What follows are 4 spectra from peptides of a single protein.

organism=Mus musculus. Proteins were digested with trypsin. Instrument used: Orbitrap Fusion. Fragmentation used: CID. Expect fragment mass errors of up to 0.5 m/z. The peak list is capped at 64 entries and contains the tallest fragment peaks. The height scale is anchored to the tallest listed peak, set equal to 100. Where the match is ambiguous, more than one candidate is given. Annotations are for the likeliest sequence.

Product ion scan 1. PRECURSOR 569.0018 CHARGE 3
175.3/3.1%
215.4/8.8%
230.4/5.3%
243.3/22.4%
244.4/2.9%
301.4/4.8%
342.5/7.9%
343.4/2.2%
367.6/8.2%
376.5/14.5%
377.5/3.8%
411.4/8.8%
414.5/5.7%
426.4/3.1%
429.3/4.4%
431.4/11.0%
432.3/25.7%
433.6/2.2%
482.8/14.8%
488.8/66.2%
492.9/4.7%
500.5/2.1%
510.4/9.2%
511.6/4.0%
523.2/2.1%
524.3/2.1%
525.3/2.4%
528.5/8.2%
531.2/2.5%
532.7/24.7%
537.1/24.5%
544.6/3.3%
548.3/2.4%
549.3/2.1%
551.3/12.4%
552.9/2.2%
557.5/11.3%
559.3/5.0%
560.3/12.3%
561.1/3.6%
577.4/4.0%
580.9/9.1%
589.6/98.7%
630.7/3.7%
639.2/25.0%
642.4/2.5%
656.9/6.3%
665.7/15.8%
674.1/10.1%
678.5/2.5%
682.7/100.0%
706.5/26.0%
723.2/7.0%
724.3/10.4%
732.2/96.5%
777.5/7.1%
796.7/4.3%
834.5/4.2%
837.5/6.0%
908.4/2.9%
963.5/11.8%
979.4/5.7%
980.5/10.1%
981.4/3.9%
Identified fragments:
ion	m/z
b2	243.3
y2++	367.6
y1	376.5
y1 isotope	377.5
b4	429.3
y3++	431.4
y4++ or y9+++	488.8
b5	528.5
y5++	532.7
y6++	589.6
y7++	639.2
b6	642.4
b10++	665.7
y8++	682.7
y9++	732.2
y10++	796.7
Top hit: LEVSVNSDQK[TMT6plex]K[TMT6plex] (confidence 99%)

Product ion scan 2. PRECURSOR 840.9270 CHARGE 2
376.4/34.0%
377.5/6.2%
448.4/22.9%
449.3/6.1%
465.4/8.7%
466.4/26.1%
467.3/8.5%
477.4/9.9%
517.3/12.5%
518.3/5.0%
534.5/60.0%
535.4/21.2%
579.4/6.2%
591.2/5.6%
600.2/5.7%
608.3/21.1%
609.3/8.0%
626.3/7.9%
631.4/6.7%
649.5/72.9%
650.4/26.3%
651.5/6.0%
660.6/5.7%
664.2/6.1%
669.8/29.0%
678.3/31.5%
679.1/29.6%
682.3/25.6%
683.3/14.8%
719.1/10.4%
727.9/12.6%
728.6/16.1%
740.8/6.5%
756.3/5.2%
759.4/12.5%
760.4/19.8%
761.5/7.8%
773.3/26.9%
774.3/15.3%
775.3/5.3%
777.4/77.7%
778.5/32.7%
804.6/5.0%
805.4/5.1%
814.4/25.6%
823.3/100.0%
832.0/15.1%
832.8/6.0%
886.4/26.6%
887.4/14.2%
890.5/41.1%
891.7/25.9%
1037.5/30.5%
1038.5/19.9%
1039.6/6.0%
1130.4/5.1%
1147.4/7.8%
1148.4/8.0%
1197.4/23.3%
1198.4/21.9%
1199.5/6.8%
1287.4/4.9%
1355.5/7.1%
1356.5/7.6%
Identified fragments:
ion	m/z
y1	376.4
y1 isotope	377.5
b5-H2O	466.4
b5-H2O isotope	467.3
y2	477.4
y3-NH3	517.3
y3-NH3 isotope	518.3
y3	534.5
y3 isotope	535.4
b6-H2O	626.3
y4-H2O	631.4
y4	649.5
y4 isotope	650.4
y10++	678.3
y11-H2O++	719.1
y11++	727.9
y5-H2O	759.4
y5-NH3	760.4
y5-NH3 isotope	761.5
b7-H2O	773.3
b7-H2O isotope	774.3
y5	777.4
y5 isotope	778.5
precursor-H2O++	832.0
b8-H2O	886.4
b8-H2O isotope	887.4
y6	890.5
y6 isotope	891.7
y7	1037.5
y7 isotope	1038.5
b10-NH3	1130.4
b10	1147.4
y8	1197.4
y8 isotope	1198.4
y10	1355.5
y10 isotope	1356.5
Top hit: EPVGTC[Carbamidomethyl]FLQDGTK[TMT6plex] (confidence 99%)

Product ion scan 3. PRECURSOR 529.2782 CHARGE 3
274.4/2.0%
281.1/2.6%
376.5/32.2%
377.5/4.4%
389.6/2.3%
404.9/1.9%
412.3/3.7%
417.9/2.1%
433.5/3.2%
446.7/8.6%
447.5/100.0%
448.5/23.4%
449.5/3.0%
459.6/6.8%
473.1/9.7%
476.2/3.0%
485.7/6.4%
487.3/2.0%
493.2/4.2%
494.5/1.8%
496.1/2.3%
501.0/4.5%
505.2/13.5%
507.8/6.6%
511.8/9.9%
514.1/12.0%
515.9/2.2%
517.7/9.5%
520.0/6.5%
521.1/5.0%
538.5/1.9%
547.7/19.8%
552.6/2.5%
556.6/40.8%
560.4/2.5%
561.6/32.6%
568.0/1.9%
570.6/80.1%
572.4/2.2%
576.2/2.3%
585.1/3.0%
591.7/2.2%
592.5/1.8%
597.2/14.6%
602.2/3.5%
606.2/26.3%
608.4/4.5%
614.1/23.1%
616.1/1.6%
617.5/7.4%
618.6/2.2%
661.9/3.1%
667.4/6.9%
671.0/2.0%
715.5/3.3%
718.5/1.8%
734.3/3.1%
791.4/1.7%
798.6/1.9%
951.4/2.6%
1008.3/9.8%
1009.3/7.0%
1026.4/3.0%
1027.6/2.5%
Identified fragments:
ion	m/z
y1	376.5
y1 isotope	377.5
y6++	417.9
y2	447.5
y2 isotope	448.5
b10-H2O++	505.2
b10++	514.1
b11-H2O++	561.6
b11++	570.6
b12-H2O++	597.2
b12++	606.2
y4	617.5
y4 isotope	618.6
Top hit: EGDVHTLGC[Carbamidomethyl]GIAK[TMT6plex] (confidence 98%)

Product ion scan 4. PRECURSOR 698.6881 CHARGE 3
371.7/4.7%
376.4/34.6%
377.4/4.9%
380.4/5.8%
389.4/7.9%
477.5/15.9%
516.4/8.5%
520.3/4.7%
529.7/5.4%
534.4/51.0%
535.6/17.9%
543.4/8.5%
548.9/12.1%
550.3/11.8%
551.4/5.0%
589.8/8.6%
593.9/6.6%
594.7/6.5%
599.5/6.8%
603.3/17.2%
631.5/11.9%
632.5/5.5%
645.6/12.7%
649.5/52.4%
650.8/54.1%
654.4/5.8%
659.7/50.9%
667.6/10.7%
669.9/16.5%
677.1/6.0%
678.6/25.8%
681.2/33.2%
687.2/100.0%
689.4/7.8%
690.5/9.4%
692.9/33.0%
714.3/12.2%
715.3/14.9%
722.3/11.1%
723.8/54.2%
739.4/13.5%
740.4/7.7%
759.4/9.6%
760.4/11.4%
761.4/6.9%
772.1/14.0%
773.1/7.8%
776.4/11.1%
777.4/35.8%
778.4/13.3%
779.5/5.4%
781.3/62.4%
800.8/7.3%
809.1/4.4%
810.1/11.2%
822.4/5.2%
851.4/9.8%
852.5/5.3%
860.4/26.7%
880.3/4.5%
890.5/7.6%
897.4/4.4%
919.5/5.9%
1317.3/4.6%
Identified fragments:
ion	m/z
y1	376.4
y1 isotope	377.4
y5++	389.4
y2	477.5
y3-H2O	516.4
b9-H2O++	520.3
y3	534.4
y3 isotope	535.6
b4	543.4
b10-H2O++	593.9
y8++	599.5
y4-H2O	631.5
y4	649.5
b11++	659.7
y10++	678.6
precursor-H2O+++	692.9
b12-H2O++	714.3
b6-NH3	722.3
b12++	723.8
b6	739.4
b6 isotope	740.4
y5-H2O	759.4
y5-NH3	760.4
y5-NH3 isotope	761.4
b13-H2O++	772.1
y12++	776.4
y5	777.4
b13++	781.3
y6	890.5
b8	897.4
Top hit: QEREPVGTC[Carbamidomethyl]FLQDGTK[TMT6plex] (confidence 99%)

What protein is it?
Integrin alpha-V (Itgav, P43406).

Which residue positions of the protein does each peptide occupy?
QEREPVGTCFLQDGTK (150-165), EPVGTCFLQDGTK (153-165), LEVSVNSDQKK (636-646), EGDVHTLGCGIAK (892-904).

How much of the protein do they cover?
The peptides cover 40 of the 1044 residues, i.e. 4%.